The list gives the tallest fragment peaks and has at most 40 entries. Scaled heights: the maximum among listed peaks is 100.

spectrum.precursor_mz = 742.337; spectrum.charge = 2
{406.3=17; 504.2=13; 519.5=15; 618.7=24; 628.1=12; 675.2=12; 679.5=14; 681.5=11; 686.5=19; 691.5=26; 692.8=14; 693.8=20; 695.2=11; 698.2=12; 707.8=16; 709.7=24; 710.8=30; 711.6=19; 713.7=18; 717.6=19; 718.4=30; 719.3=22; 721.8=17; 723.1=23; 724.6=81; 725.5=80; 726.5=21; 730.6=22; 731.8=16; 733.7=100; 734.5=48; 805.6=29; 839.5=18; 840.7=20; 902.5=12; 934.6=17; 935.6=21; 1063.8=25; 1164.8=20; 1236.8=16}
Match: FTATEENGDIGSSR
Confidence: confident
Formula: C60H94N18O26 | Monoisotopic mass: 1482.6587 Da | From protein: dynamin GTPase (SELMODRAFT_77824, D8QSV0) | Protein positions: 865-878 | Taxon: Selaginella moellendorffii | Residues the ladder does not order: F1-T2, G8-D9, G11-R14
Interpreted peaks: 406.3 [y4], 519.5 [y5 +I], 691.5 [y7 +GD], 805.6 [y8 +N], 934.6 [y9 +E], 1063.8 [y10 +E], 1164.8 [y11 +T], 618.7 [y12²⁺ +A], 679.5 [b6], 733.7 [precursor-H2O²⁺]

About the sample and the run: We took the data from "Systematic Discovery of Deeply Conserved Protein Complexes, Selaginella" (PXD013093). Biological source: Selaginella moellendorffii. Conditions of this sample: run type: fraction series; material: green tissue; extract: native protein extract, size exclusion chromatography; fraction: SEC fraction 04. The protein sample was treated with trypsin for digestion. MS used: Orbitrap Fusion Lumos. Fragment m/z values are accurate only to about 0.5.